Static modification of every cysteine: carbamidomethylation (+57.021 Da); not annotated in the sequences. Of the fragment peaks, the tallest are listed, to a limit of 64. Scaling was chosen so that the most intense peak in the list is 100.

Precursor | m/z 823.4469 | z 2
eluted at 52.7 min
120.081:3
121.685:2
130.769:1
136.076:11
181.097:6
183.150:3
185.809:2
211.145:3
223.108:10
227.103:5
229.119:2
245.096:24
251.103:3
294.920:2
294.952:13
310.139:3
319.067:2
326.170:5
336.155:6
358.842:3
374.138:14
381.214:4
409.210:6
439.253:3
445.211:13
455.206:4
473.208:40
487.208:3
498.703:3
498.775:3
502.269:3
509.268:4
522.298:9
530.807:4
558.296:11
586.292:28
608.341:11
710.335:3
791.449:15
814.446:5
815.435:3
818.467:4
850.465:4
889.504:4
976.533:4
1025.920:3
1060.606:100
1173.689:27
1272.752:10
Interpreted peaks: y3 at 381.214, y4 at 509.268, y5 at 608.341, y7 at 850.465, y9 at 1060.606, y9²⁺ at 530.807, y10 at 1173.689, y11 at 1272.752, b2 at 245.096, b3 at 374.138, b4 at 473.208, b5 at 586.292, y9-NH3²⁺ at 522.298, b2-CH4SO at 181.097, b3-CH4SO at 310.139, b4-CH4SO at 409.210, a4 at 445.211, a5 at 558.296, precursor-CH4SO²⁺ at 791.449, precursor-H2O²⁺ at 814.446, internal IP-CO at 183.150, internal IP at 211.145, internal PE at 227.103, internal EV at 229.119, internal PEV at 326.170, internal PEVI at 439.253, imm F at 120.081
Top candidate: M(+15.99)PEVIPILEVQFSK
How sure: 99%
Mods: oxidation on M1
Mass error: -0.3 ppm
Share of listed intensity explained: 80%
Bond coverage: 8 of 13
Protein: Synaptosomal-associated protein 47 (SNAP47, Q5SQN1)
Position in protein: 332-345
Species: Homo sapiens
Observed mass: 1644.879 Da
Residues the ladder does not order: M1-P2, P6-I7, L8-E9, F12-K14

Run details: Sample origin: Homo sapiens. Digestion protease: trypsin. How were the ions fragmented? By HCD.